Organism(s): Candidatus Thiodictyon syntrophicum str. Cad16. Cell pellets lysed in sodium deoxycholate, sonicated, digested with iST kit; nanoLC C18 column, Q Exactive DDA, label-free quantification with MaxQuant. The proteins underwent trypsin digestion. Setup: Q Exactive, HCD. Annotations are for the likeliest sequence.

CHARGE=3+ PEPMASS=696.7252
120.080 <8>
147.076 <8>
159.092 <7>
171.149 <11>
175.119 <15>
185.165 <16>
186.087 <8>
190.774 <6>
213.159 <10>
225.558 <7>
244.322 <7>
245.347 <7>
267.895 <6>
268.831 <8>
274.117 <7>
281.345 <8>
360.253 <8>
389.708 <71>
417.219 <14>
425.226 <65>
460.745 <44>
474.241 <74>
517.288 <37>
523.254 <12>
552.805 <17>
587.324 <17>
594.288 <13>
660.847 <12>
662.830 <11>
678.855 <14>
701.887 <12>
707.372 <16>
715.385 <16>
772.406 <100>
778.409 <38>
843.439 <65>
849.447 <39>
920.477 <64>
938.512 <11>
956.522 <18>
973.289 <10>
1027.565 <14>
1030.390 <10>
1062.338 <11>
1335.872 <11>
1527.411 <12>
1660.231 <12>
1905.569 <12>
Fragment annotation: 175.119 is y1+ +R; 417.219 is y4+ +QGG; 474.241 is y5+ +G; 587.324 is y6+ +L; 715.385 is y7+ +Q; 772.406 is y8+ +G; 843.439 is y9+ +A; 956.522 is y10+ +L; 1027.565 is y11+ +A; 938.512 is y21++; 213.159 is b2+ +LV; 185.165 is a2+; 523.254 is PPADAA internal
Proposed sequence: LVPPADAAALAAALAGQLGQGGR (0.90)
Modifications: none; Molecular formula: C91H154N28O28; Monoisotopic mass: 2087.1487 Da; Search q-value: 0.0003; Precursor neutral mass: 2087.154 Da; Order taken from the database: L1-V2, P3-A12, Q20-G22